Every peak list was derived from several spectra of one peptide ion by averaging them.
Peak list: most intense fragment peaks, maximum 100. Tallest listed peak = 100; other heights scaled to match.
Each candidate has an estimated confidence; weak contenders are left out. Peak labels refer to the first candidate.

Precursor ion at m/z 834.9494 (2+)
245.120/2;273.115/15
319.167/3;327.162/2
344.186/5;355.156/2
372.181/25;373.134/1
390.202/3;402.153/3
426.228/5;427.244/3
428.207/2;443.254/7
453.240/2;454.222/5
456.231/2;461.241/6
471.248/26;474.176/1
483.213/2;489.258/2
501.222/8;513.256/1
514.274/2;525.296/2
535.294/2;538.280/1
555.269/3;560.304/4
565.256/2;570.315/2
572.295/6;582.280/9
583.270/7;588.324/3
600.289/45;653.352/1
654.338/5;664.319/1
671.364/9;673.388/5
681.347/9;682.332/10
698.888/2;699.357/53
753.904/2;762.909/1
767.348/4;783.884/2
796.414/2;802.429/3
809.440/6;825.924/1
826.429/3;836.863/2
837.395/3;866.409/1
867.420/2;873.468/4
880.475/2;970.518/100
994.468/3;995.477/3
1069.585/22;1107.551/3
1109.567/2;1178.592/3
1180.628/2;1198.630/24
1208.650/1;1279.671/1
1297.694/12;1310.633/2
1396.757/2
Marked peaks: 319.167 y3; 390.202 y4; 461.241 y5; 560.304 y6; 673.388 y7; 802.429 y8; 873.468 y9; 970.518 y10; 1069.585 y11; 535.294 y11²⁺; 1198.630 y12; 1297.694 y13; 1396.757 y14; 698.888 y14²⁺; 762.909 y15²⁺; 273.115 b3; 372.181 b4; 471.248 b5; 600.289 b6; 699.357 b7; 796.414 b8; 1109.567 b11; 1208.650 b12; 1279.671 b13; 1180.628 y12-H2O; 753.904 y15-H2O²⁺; 355.156 b4-NH3; 453.240 b5-H2O; 454.222 b5-NH3; 582.280 b6-H2O; 583.270 b6-NH3; 681.347 b7-H2O; 682.332 b7-NH3; 245.120 a3; 344.186 a4; 443.254 a5; 572.295 a6; 671.364 a7; 825.924 prec-H2O²⁺; 826.429 prec-NH3²⁺; 427.244 internal VVEV; 456.231 internal QVVE
Top candidate: SGQVVEVPAELVAAGSR (confidence 0.99)
Molecular formula: C71H121N21O25
Cleavages seen: 13 of 16
Residues whose order the peaks leave open: S1-G2, G15-R17

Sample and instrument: The analysed material came from Zea mays. Dissociation method: CID.